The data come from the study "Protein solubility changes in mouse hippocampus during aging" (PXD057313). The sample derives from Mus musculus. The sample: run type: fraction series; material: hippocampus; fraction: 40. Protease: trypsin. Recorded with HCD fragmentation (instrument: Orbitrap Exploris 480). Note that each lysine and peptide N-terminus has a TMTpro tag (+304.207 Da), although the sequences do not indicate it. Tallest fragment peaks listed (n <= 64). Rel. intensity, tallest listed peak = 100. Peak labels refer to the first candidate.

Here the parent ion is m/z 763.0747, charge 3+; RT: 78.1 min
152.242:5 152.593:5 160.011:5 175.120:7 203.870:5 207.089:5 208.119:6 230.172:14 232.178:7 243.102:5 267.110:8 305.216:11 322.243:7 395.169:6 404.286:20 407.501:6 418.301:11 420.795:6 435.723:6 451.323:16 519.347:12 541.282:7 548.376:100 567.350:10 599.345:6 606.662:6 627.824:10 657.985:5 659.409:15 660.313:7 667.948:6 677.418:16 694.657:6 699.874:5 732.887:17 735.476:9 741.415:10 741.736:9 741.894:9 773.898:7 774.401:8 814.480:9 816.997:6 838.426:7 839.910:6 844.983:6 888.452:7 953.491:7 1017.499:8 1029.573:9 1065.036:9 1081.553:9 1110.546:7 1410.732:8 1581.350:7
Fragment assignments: 451.323 = y1 | 548.376 = y2 | 677.418 = y3 | 814.480 = y4 | 1029.573 = y6 | 773.898 = y10++ | 404.286 = b1 | 567.350 = b2 | 741.415 = b4 | 888.452 = b5 | 1017.499 = b6 | 659.409 = y3-H2O | 953.491 = b6-CH4SO | 1081.553 = b7-CH4SO | 741.736 = precursor-CH4SO+++ | 267.110 = internal HE | 395.169 = internal QHE | 305.216 = cleaved tag | 774.401 = y10++ 13C
Sequence: VYSSM[Oxidation]EQLSQHEPK (confidence 99%)
Mass error: +9.2 ppm
Intensity explained: 52%
Protein: Microtubule-associated serine/threonine-protein kinase 1 (Mast1, Q9R1L5)
Residues the ladder does not order: Q7-L8, S9-Q10